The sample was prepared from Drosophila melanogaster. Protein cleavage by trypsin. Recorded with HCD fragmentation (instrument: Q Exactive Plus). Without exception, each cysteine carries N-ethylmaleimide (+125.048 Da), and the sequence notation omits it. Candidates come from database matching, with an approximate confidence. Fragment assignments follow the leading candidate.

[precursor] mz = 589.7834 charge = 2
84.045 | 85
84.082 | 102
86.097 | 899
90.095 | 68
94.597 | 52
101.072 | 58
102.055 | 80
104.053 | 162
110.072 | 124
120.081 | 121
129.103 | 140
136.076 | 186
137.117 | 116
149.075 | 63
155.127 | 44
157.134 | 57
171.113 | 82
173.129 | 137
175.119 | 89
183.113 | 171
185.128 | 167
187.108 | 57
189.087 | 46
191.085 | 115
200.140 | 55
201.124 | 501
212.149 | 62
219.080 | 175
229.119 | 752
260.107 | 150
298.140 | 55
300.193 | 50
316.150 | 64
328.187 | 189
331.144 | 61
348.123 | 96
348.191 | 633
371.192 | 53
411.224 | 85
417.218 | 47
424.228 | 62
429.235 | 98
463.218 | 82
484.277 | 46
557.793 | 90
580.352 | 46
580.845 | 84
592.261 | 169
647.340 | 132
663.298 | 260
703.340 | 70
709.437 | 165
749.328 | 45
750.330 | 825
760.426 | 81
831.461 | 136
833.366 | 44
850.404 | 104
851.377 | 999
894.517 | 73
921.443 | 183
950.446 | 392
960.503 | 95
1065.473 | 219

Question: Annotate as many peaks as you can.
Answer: 185.13 y1, 348.19 y2, 463.22 y3, 592.26 y4, 663.30 y5, 750.33 y6, 851.38 y7, 950.45 y8, 1065.47 y9, 229.12 b2, 328.19 b3, 429.24 b4, 833.37 y7-H2O, 411.22 b4-H2O, 201.12 a2, 300.19 a3, 189.09 int TS, 298.14 int DVT-H2O, 316.15 int DVT, 84.05 immonium E-H2O, 86.10 immonium L/I, 102.06 immonium E, 136.08 immonium Y

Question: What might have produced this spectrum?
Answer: LDVTSAEDYR(+10), confident, 99%